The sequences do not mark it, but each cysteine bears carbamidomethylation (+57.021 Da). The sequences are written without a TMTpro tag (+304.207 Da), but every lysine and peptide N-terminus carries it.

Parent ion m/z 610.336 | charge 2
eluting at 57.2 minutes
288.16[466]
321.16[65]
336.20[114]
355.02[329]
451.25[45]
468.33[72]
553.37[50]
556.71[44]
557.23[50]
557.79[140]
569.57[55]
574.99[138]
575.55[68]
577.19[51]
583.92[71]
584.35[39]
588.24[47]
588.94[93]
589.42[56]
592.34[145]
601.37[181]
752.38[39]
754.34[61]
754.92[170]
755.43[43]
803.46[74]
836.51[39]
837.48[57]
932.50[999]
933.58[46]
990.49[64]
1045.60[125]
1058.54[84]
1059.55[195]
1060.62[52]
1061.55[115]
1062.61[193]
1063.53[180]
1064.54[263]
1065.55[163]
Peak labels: 288.16 is y2 +IR | 752.38 is y6 | 468.33 is b1 +Y | 803.46 is b4 +TYA | 932.50 is b5 +E | 1045.60 is b6 +I | 601.37 is precursor-H2O(2+) | 933.58 is b5 13C
Ranked matches:
* YTYAEIR (prob. 95%)
Elemental formula: C50[13C]7H87N11[15N]2O16 | Monoisotopic mass: 1218.6569 Da | Share of listed intensity explained: 38% | Backbone bonds with an ion: 4 of 6 | Observed mass: 1218.657 Da | Termini: one end was not made by the enzyme | Residues whose order the peaks leave open: T2-A4

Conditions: The sample analysed here came from Streptomyces formicae. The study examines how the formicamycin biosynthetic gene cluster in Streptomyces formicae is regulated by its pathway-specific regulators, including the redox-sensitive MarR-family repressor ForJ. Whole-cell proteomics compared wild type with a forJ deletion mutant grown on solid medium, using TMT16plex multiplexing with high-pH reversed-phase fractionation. Recorded for this sample: material: whole-cell biomass; medium: SFM agar; time: 5 days growth. Peptides were produced with trypsin as the protease. Instrument and fragmentation method: Orbitrap Eclipse, CID. Fragments were measured at unit resolution, so match them within 0.5 m/z.